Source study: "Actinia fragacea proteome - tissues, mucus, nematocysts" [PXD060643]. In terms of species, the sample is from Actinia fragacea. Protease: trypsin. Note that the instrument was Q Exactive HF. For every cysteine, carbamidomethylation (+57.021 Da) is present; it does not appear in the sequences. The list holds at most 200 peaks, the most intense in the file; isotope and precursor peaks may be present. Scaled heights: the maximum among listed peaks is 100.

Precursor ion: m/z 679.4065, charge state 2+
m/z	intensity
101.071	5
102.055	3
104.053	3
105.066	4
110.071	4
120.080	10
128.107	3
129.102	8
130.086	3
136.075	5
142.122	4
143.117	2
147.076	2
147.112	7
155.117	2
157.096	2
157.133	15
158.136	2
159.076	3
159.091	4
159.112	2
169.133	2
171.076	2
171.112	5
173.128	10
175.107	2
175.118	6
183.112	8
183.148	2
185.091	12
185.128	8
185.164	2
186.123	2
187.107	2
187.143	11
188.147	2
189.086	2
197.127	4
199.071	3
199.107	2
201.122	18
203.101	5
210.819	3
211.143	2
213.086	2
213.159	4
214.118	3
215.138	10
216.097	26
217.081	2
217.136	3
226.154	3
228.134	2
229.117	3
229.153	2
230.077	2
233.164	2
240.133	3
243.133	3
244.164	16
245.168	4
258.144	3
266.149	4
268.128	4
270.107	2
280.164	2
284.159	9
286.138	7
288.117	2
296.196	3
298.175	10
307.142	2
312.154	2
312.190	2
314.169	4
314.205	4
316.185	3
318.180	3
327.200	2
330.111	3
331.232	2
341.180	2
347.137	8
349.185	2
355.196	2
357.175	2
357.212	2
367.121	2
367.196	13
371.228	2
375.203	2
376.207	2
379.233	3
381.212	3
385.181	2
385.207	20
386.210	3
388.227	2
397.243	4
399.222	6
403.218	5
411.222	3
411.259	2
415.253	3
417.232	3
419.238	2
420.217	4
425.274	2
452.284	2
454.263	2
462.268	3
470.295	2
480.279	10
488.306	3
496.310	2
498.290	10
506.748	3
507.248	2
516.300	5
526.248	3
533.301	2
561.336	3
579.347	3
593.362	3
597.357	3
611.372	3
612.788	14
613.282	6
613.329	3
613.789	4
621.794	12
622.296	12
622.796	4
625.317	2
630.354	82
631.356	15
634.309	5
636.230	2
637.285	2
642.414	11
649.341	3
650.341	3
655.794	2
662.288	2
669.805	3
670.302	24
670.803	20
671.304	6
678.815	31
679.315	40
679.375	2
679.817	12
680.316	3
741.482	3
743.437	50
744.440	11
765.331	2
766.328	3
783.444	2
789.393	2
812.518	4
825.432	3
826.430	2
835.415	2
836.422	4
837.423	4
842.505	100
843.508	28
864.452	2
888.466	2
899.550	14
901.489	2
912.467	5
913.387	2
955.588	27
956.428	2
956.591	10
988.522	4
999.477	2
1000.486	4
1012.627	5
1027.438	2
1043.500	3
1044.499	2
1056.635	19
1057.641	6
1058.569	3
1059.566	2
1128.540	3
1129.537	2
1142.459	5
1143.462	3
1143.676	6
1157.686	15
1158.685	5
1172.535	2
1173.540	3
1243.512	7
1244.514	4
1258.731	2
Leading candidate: VTTTIVLPISGTR (confidence 99%)
Mods: none
Monoisotopic mass: 1356.7977 Da
Error: +0.6 ppm
Share of listed intensity explained: 46%
Bonds covered: 10 of 12
Protein match: Uncharacterized protein LOC116303314 (LOC116303314, A0A6P8IP87)
Location: 169-181
Measured neutral mass: 1356.798 Da
Marked peaks:
175.118  y1
420.217  y4
533.301  y5
630.354  y6
743.437  y7
842.505  y8
955.588  y9
1056.635  y10
1157.686  y11
579.347  y11^2
1258.731  y12
201.122  b2
403.218  b4
516.300  b5
613.329  y6-NH3
183.112  b2-H2O
284.159  b3-H2O
385.207  b4-H2O
498.290  b5-H2O
597.357  b6-H2O
173.128  a2
488.306  a5
159.076  int GT
175.107  int TT-CO
183.148  int LP-CO
185.091  int TT-H2O
185.164  int IV-CO
187.143  int TI-CO
197.127  int TI-H2O
203.101  int TT
211.143  int LP
213.159  int IV
215.138  int TI
240.133  int ISG-H2O
258.144  int ISG
280.164  int PIS-H2O
296.196  int TIV-H2O
298.175  int PIS
314.205  int TIV
316.185  int TTI
355.196  int PISG
411.259  int LPIS
415.253  int TTIV
417.232  int TTTI
188.147  int TI-CO iso1
386.210  b4-H2O iso1
631.356  y6 iso1
744.440  y7 iso1
843.508  y8 iso1
956.591  y9 iso1
1057.641  y10 iso1
1158.685  y11 iso1